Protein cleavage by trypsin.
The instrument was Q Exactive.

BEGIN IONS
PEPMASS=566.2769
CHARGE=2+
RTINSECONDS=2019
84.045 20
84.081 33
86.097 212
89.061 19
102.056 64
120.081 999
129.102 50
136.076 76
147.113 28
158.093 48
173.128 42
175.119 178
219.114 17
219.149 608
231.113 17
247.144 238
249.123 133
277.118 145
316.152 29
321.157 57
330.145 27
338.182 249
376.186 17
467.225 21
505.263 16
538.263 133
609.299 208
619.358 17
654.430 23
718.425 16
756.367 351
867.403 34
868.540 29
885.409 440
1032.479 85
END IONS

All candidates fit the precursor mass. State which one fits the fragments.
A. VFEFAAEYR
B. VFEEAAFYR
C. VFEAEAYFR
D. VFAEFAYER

VFEFAAEYR, candidate A. Per candidate, the matched b and y ions number 10 for A, 7 for B, 6 for C and 6 for D.

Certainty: secure, 99%
Peaks accounted for:
* 84.05 = Imm-E-H2O
* 102.06 = Imm-E
* 120.08 = Imm-F
* 136.08 = Imm-Y
* 158.09 = y1-NH3
* 175.12 = y1
* 219.11 = int. FA
* 219.15 = a2
* 247.14 = b2
* 249.12 = int. FE-CO
* 277.12 = int. FE
* 321.16 = y2-NH3
* 338.18 = y2
* 376.19 = b3
* 467.23 = y3
* 538.26 = y4
* 609.30 = y5
* 756.37 = y6
* 867.40 = y7-H2O
* 885.41 = y7
* 1032.48 = y8